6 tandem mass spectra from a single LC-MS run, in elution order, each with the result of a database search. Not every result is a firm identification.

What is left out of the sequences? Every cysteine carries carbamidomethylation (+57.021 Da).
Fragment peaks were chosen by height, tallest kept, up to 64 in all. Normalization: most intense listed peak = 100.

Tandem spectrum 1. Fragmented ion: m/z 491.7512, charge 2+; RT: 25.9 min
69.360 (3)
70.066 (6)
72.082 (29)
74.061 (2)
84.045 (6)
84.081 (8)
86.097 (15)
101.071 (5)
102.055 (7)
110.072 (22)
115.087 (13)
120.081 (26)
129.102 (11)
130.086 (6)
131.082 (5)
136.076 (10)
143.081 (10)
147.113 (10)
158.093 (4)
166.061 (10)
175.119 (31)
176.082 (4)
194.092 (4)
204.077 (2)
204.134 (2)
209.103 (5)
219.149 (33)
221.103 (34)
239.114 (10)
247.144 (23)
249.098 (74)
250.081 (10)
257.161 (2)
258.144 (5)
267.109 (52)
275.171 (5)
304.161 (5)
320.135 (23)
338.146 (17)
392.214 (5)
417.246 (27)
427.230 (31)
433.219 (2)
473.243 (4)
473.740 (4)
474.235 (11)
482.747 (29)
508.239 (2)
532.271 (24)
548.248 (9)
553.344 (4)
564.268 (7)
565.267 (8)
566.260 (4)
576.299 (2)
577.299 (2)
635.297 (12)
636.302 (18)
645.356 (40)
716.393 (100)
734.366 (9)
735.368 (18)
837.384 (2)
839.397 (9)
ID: EHALDIER
ID confidence: confident, 99%
Precursor error: -0.1 ppm
Matched intensity: 58%
Fragment annotation:
  84.045 immonium E-H2O
  86.097 immonium L/I
  102.055 a1
  110.072 immonium H
  158.093 y1-NH3
  175.119 y1
  209.103 int HA
  239.114 a2
  249.098 b2-H2O
  267.109 b2
  304.161 y2
  320.135 b3-H2O
  338.146 b3
  417.246 y3
  427.230 y7++
  433.219 b4-H2O
  482.747 precursor-H2O++
  532.271 y4
  548.248 b5-H2O
  566.260 b5
  645.356 y5
  716.393 y6

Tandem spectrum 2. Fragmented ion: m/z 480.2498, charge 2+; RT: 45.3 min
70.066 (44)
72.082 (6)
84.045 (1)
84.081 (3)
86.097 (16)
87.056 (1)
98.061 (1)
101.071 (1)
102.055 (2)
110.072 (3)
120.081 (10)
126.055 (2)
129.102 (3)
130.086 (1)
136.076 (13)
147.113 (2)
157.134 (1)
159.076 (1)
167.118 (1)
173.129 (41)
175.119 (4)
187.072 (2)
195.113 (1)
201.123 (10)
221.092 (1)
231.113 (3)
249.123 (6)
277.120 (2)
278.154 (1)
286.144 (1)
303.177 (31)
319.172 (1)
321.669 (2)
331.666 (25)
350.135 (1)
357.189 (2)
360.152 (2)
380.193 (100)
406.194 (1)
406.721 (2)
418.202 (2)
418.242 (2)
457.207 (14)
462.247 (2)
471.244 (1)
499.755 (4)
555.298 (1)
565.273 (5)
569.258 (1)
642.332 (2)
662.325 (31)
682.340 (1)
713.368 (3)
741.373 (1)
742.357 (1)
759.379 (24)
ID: SLPPFDQR
ID confidence: leaning, 75%
Other candidates: SIPPFDQR [doubtful, 20%]
Fragment annotation for the first candidate:
  70.066 immonium P
  84.045 immonium Q-NH3
  86.097 immonium L/I
  101.071 immonium Q
  120.081 immonium F
  167.118 int PP-CO
  173.129 a2
  175.119 y1
  195.113 int PP
  201.123 b2
  303.177 y2
  331.666 y5++
  360.152 int PFD
  380.193 y6++
  418.202 y3
  457.207 int PPFD
  471.244 precursor-H2O++
  565.273 y4
  662.325 y5
  741.373 y6-H2O
  742.357 y6-NH3
  759.379 y6

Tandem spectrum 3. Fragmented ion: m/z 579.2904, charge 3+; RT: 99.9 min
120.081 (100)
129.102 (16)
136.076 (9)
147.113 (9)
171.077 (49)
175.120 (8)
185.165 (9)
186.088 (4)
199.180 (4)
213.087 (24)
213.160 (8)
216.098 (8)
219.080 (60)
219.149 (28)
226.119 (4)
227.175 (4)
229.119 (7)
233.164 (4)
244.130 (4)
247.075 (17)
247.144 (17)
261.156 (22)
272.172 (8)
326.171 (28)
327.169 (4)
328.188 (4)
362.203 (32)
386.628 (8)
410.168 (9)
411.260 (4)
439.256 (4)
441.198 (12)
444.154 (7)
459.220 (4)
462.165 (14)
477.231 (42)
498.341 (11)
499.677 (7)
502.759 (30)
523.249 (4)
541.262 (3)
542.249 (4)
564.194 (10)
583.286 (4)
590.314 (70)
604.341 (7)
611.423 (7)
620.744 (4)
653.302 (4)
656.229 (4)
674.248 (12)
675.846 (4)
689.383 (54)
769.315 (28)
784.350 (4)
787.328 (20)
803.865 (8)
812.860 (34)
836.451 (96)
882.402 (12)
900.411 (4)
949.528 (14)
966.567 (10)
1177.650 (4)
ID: DMGGTPDLIFVIDTNK
ID confidence: confident, 99%
Precursor error: -0.3 ppm
Matched intensity: 74%
Fragment annotation:
  120.081 immonium F
  129.102 y1-H2O
  147.113 y1
  185.165 int VI-CO
  199.180 int LI-CO
  213.087 int PD
  213.160 int VI
  216.098 int TN
  219.080 a2
  219.149 int FV-CO
  227.175 int LI
  229.119 int DL
  244.130 y2-NH3
  247.075 b2
  247.144 int FV
  261.156 y2
  326.171 int PDL
  328.188 int VID
  362.203 y3
  439.256 int PDLI
  444.154 b5-H2O
  459.220 y4-H2O
  462.165 b5
  477.231 y4
  590.314 y5
  656.229 b7-H2O
  674.248 b7
  689.383 y6
  769.315 b8-H2O
  787.328 b8
  836.451 y7
  882.402 b9-H2O
  900.411 b9
  949.528 y8
  1177.650 y10

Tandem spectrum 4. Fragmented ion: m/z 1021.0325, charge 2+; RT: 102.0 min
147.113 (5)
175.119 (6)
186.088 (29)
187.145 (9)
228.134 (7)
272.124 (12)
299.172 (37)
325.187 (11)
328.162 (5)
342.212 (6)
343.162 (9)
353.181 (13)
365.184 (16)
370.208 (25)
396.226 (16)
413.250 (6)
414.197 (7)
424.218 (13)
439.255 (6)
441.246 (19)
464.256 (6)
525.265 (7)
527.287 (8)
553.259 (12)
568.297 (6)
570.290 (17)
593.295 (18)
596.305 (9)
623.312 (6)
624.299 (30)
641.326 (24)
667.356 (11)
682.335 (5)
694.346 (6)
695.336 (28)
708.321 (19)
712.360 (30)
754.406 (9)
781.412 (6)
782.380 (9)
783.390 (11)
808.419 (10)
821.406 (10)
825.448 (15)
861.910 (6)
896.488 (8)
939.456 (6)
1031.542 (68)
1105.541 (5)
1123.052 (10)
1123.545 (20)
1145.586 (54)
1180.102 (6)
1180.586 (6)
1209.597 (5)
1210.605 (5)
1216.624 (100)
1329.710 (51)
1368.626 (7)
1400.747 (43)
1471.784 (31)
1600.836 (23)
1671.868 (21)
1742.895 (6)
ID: ANLAAEAAIANPLLDEVSMK
ID confidence: confident, 98%
Precursor error: -2.8 ppm
Matched intensity: 83%
Fragment annotation:
  147.113 y1
  186.088 b2
  228.134 int NL
  272.124 int AAE
  299.172 b3
  325.187 int NPL
  342.212 a4
  343.162 int AAEA
  353.181 b4-NH3
  365.184 y3
  370.208 b4
  396.226 int IANP
  413.250 a5
  424.218 b5-NH3
  439.255 int PLLD
  441.246 b5
  464.256 y4
  553.259 b6-NH3
  568.297 int PLLDE
  570.290 b6
  593.295 y5
  623.312 b7-H2O
  624.299 b7-NH3
  641.326 b7
  694.346 b8-H2O
  695.336 b8-NH3
  708.321 y6
  712.360 b8
  808.419 b9-NH3
  821.406 y7
  825.448 b9
  896.488 b10
  1031.542 y9
  1145.586 y10
  1216.624 y11
  1329.710 y12
  1400.747 y13
  1471.784 y14
  1600.836 y15
  1671.868 y16
  1742.895 y17

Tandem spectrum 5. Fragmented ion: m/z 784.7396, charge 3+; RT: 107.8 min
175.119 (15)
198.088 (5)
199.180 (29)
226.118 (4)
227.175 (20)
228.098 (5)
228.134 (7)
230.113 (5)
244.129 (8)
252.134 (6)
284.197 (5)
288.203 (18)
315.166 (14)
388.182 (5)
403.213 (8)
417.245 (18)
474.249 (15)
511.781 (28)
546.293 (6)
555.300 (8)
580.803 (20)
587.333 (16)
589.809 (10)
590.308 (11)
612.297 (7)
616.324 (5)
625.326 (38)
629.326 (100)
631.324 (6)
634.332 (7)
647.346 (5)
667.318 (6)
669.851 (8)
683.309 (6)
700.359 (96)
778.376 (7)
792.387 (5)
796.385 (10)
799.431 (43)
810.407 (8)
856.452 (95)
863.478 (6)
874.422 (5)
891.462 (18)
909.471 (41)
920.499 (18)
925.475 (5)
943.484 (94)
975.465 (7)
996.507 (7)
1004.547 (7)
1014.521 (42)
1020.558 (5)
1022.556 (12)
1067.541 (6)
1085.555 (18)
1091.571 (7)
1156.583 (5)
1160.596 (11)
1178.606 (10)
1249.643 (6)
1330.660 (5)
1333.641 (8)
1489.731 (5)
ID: LLGTFDYVLSSAAASGVAPDEIR
ID confidence: confident, 99%
Precursor error: -1.7 ppm
Matched intensity: 72%
Fragment annotation:
  175.119 y1
  199.180 a2
  226.118 int SGV-H2O
  227.175 b2
  228.134 int GVA
  230.113 int SAA
  244.129 int SGV
  284.197 b3
  288.203 y2
  315.166 y5++
  417.245 y3
  612.297 y5-NH3
  629.326 y5
  647.346 b6
  700.359 y6
  792.387 b7-H2O
  799.431 y7
  810.407 b7
  856.452 y8
  891.462 b8-H2O
  909.471 b8
  925.475 y9-H2O
  943.484 y9
  996.507 y10-H2O
  1004.547 b9-H2O
  1014.521 y10
  1022.556 b9
  1067.541 y11-H2O
  1085.555 y11
  1091.571 b10-H2O
  1178.606 b11-H2O
  1249.643 b12-H2O
  1330.660 y14

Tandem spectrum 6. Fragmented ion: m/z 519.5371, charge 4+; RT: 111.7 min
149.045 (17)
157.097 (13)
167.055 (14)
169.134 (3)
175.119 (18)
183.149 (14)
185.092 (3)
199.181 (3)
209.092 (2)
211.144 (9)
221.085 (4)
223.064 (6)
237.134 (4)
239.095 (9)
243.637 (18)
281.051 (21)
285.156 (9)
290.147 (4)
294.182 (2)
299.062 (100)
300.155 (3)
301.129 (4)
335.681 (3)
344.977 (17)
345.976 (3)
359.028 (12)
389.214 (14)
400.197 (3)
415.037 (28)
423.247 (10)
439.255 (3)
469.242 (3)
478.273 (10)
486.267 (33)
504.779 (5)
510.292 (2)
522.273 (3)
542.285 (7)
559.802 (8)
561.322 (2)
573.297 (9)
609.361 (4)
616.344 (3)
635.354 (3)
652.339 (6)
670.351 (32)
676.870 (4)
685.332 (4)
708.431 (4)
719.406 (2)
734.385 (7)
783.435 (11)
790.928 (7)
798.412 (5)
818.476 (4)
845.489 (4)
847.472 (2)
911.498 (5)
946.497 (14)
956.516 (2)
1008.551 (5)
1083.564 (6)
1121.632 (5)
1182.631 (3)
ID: GVQPLLDAVVHYLPSPVDR
ID confidence: confident, 99%
Precursor error: -0.9 ppm
Matched intensity: 42%
Fragment annotation:
  157.097 b2
  175.119 y1
  243.637 y4++
  285.156 b3
  290.147 y2
  300.155 int LDA
  335.681 y6++
  389.214 y3
  400.197 int VHY
  439.255 int PLLD
  469.242 y4-NH3
  478.273 b5-NH3
  486.267 y4
  510.292 int PLLDA
  542.285 y9++
  573.297 y5
  609.361 int PLLDAV
  652.339 y6-H2O
  670.351 y6
  676.870 y12++
  734.385 y13++
  783.435 y7
  790.928 y14++
  847.472 y15++
  946.497 y8
  1083.564 y9
  1182.631 y10

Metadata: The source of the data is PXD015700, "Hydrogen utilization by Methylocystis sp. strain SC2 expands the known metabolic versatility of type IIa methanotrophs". The sample was prepared from Methylocystis hydrogenophila. The study tests whether the type IIa methanotroph Methylocystis sp. strain SC2 can use hydrogen together with methane to raise biomass and protein yield. Cultures were grown at different CH4/O2 ratios with or without added H2, and their proteomes were compared by label-free proteomics. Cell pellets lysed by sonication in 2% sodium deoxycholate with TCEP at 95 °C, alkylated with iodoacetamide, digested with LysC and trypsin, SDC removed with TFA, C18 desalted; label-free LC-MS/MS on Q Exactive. The sample: strain: SC2; material: cells. Digestion was done with trypsin. Run on Q Exactive.